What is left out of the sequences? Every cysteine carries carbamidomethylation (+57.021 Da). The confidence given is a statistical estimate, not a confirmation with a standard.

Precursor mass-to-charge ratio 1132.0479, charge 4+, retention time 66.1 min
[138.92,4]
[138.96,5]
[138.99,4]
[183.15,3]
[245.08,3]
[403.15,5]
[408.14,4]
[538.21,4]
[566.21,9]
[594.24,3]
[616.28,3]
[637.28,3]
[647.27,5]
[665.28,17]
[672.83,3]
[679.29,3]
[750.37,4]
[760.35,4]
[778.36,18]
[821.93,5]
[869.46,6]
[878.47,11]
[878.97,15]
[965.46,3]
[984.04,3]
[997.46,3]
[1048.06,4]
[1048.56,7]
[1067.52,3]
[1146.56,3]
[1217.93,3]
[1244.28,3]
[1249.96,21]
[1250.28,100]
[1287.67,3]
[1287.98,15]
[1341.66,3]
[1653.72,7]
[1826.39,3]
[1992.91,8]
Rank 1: ASDEYVLPPLEANDLDEHLIGKLPIEPNEMDQTLANMFDK
ID confidence: 60%
Other possibilities: none in contention
Peak identities: 778.36 [b7], 665.28 [b6], 566.21 [b5], 1992.91 [y17], 1653.72 [y14], 403.15 [b4], 647.27 [b6-H2O], 408.14 [int DEY], 760.35 [b7-H2O], 750.37 [a7], 538.21 [a5], 637.28 [a6], 1067.52 [y9], 1146.56 [b21++]

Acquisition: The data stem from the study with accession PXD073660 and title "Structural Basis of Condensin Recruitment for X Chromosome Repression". Derived from Caenorhabditis elegans. Sample conditions: treatment: BS3 cross-linking; dose: 0.5 mM BS3; extract: in-gel trypsin digest of cross-linked bands. The protease here was trypsin. Mass spectrometer: Orbitrap Ascend.